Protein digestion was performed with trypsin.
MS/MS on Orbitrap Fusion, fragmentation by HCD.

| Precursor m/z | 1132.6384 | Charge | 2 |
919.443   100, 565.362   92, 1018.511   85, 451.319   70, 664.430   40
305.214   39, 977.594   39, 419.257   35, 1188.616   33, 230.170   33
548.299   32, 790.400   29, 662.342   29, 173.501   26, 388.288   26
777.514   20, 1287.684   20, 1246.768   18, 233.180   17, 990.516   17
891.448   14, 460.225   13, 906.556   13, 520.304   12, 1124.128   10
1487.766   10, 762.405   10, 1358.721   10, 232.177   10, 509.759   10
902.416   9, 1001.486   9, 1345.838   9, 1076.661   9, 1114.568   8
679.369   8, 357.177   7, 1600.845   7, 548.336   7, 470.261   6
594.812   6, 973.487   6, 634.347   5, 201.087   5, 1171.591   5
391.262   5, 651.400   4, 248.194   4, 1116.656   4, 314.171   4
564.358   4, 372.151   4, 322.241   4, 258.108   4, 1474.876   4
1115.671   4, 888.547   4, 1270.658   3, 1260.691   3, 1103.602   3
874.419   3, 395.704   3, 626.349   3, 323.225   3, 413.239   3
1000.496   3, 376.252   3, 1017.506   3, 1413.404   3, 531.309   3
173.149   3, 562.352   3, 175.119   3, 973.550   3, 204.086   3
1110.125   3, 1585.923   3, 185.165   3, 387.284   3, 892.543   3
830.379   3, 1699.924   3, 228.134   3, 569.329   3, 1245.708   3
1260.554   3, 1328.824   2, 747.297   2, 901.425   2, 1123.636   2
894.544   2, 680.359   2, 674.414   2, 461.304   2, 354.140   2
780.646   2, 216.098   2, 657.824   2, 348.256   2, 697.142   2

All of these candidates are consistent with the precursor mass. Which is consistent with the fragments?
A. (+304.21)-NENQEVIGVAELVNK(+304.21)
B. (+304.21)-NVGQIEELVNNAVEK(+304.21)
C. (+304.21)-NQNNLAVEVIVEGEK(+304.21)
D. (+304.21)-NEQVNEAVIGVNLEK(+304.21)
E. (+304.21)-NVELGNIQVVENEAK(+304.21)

Which one? A, (+304.21)-NENQEVIGVAELVNK(+304.21). Count of matched b and y ions: 22 for A, 2 for B, 2 for C, 9 for D and 3 for E.

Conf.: 0.99
Ions assigned: 201.087 -> internal AE, 228.134 -> internal GVA, 258.108 -> internal QE, 305.214 -> whole tag, 314.171 -> internal AEL, 354.140 -> internal ENQ-H2O, 357.177 -> internal QEV, 372.151 -> internal ENQ, 391.262 -> a1, 413.239 -> internal VAEL, 419.257 -> b1, 451.319 -> y1, 470.261 -> internal QEVI, 520.304 -> a2, 548.299 -> b2, 548.336 -> y2-NH3, 565.362 -> y2, 634.347 -> a3, 662.342 -> b3, 664.430 -> y3, 762.405 -> a4, 777.514 -> y4, 790.400 -> b4, 888.547 -> y5-H2O, 891.448 -> a5, 901.425 -> b5-H2O, 902.416 -> b5-NH3, 906.556 -> y5, 919.443 -> b5, 977.594 -> y6, 990.516 -> a6, 1000.496 -> b6-H2O, 1001.486 -> b6-NH3, 1018.511 -> b6, 1076.661 -> y7, 1114.568 -> b7-NH3, 1115.671 -> y8-H2O, 1116.656 -> y8-NH3, 1123.636 -> precursor-H2O 2+, 1124.128 -> precursor-NH3 2+, 1171.591 -> b8-NH3, 1188.616 -> b8, 1246.768 -> y9, 1270.658 -> b9-NH3, 1287.684 -> b9, 1345.838 -> y10, 1358.721 -> b10, 1474.876 -> y11, 1487.766 -> b11, 1585.923 -> y12-NH3, 1600.845 -> b12, 1699.924 -> b13